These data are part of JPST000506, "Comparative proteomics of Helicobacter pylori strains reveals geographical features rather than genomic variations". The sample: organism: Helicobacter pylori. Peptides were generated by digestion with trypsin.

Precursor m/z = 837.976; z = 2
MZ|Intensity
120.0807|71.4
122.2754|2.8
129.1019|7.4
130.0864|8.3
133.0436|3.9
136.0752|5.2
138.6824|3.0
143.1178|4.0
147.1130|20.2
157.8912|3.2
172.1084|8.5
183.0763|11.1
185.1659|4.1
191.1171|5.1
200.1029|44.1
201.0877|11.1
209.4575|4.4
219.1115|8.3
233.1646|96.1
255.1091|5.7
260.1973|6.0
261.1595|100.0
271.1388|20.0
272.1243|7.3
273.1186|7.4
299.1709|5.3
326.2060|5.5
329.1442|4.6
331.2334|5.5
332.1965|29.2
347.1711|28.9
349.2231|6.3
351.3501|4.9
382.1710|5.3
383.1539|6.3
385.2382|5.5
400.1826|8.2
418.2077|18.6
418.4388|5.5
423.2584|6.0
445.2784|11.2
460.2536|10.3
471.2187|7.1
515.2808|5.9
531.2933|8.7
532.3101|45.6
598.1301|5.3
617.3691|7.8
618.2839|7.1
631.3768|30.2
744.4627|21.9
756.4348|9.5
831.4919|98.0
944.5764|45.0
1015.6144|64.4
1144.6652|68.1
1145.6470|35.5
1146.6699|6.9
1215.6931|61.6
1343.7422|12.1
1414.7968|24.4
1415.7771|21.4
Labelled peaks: 120.0807: imm F | 129.1019: y1-H2O | 130.0864: y1-NH3 | 147.1130: y1 | 172.1084: internal AQ-CO | 183.0763: internal AE-H2O | 191.1171: internal FA-CO | 200.1029: internal AQ | 201.0877: internal AE | 219.1115: internal FA | 233.1646: a2 | 255.1091: internal SNA-H2O | 260.1973: y2 | 261.1595: b2 | 271.1388: internal AQA | 272.1243: internal AEA | 273.1186: internal SNA | 299.1709: internal NAI | 329.1442: internal QAE | 331.2334: y3 | 332.1965: b3 | 347.1711: internal FAQ | 400.1826: internal AQAE | 418.2077: internal FAQA | 445.2784: y4 | 460.2536: b4 | 515.2808: y5-NH3 | 531.2933: b5 | 532.3101: y5 | 631.3768: y6 | 744.4627: y7 | 831.4919: y8 | 944.5764: y9 | 1015.6144: y10 | 1144.6652: y11 | 1215.6931: y12 | 1343.7422: y13 | 1414.7968: y14
Sequence: IFAQAEAISIVSNAIK
Chance of being right: 0.60
Other possibilities: IFAQAEAISLVSNAIK (prob. 0.35)
Leucine and isoleucine cannot be told apart here.
Observed mass: 1673.937 Da